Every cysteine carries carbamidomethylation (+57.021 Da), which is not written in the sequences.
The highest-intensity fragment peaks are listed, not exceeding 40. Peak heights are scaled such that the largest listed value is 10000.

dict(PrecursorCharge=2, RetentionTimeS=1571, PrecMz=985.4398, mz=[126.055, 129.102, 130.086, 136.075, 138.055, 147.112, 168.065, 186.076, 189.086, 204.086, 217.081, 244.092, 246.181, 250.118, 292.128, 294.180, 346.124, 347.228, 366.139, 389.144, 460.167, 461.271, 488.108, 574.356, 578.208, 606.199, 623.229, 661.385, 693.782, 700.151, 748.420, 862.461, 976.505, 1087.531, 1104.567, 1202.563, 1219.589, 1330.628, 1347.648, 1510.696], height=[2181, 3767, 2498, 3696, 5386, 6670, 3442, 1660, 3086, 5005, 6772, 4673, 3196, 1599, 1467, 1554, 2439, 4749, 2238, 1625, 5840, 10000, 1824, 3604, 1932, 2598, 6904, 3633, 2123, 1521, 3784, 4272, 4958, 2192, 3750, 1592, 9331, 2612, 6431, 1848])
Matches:
- SEENYQDQNNSSINTVK	0.99
Formula: C79H124N24O35
Calculated monoisotopic mass: 1968.8661 Da
Precursor mass error: -0.5 ppm
Matched intensity: 77%
Bond coverage: 15 of 16
Species: Homo sapiens
Order taken from the database: S1-E2
Fragment matches: 147.112 -> y1, 246.181 -> y2, 347.228 -> y3, 461.271 -> y4, 574.356 -> y5, 661.385 -> y6, 748.420 -> y7, 862.461 -> y8, 976.505 -> y9, 1104.567 -> y10, 1219.589 -> y11, 1347.648 -> y12, 217.081 -> b2, 346.124 -> b3, 460.167 -> b4, 623.229 -> b5, 129.102 -> y1-H2O, 130.086 -> y1-NH3, 1087.531 -> y10-NH3, 1202.563 -> y11-NH3, 1330.628 -> y12-NH3, 606.199 -> b5-NH3, 189.086 -> a2, 244.092 -> EN internal, 292.128 -> YQ internal, 136.075 -> imm. Y

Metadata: The sample was taken from Homo sapiens. The sample: method: strong cation exchange fractionation; extract: strong cation exchange peptide fraction; fraction: SCX fraction 2. Proteins were cut into peptides with trypsin. Fragmentation by HCD.